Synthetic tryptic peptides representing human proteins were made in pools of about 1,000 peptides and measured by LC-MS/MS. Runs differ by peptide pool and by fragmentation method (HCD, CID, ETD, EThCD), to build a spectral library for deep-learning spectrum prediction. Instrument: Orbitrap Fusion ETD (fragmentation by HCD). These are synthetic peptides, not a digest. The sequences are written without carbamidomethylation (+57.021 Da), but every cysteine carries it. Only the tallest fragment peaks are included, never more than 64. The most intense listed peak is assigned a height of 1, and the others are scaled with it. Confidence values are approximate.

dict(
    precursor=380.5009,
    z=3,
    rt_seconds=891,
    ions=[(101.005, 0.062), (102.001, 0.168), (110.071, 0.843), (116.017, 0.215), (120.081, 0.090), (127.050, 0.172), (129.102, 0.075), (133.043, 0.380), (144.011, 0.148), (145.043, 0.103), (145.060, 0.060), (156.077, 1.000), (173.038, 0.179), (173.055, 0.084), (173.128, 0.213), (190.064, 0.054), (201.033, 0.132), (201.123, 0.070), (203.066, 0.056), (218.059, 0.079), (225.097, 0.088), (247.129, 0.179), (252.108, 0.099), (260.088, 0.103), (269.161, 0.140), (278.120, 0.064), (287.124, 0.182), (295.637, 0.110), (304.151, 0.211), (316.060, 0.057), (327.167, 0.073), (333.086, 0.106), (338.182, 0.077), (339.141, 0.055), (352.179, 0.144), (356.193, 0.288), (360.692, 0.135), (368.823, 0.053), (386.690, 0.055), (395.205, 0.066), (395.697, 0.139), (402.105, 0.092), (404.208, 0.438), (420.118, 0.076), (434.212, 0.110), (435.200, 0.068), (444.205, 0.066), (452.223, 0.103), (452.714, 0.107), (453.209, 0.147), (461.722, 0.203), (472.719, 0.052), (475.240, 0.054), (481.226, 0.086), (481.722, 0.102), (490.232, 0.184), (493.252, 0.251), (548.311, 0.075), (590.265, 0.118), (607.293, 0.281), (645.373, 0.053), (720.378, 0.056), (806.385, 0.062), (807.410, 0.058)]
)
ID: CGDSLNHSLH, 99%
Explained intensity: 76% | Bond coverage: 9 of 9 | Precursor neutral mass: 1138.481 Da | Specificity: one end was not made by the enzyme | Order not fixed by the main ion series: none
Identified fragments: 156.077 -> y1+ | 110.071 -> imm H | 404.208 -> y7++ | 133.043 -> a1+ | 356.193 -> y3+ | 607.293 -> y5+ | 493.252 -> y4+ | 173.128 -> SL-CO internal | 304.151 -> y5++ | 461.722 -> y8++ | 490.232 -> y9++ | 247.129 -> y4++ | 453.209 -> y8-NH3++ | 352.179 -> y6-NH3++ | 269.161 -> y2+ | 395.697 -> y7-NH3++ | 360.692 -> y6++ | 590.265 -> y5-NH3+ | 295.637 -> y5-NH3++ | 452.714 -> y8-H2O++ | 333.086 -> b3+ | 452.223 -> SLNH internal | 260.088 -> GDS internal | 481.722 -> y9-NH3++ | 252.108 -> NH internal | 402.105 -> b4-H2O+ | 225.097 -> HS internal | 481.226 -> y9-H2O++ | 173.055 -> GD internal | 218.059 -> b2+ | 338.182 -> y3-H2O+ | 420.118 -> b4+ | 201.123 -> SL internal | 395.205 -> y7-H2O++ | 145.060 -> GD-CO internal | 807.410 -> y7+ | 203.066 -> DS internal | 720.378 -> y6+ | 339.141 -> NHS internal | 475.240 -> y4-H2O+ | 190.064 -> a2+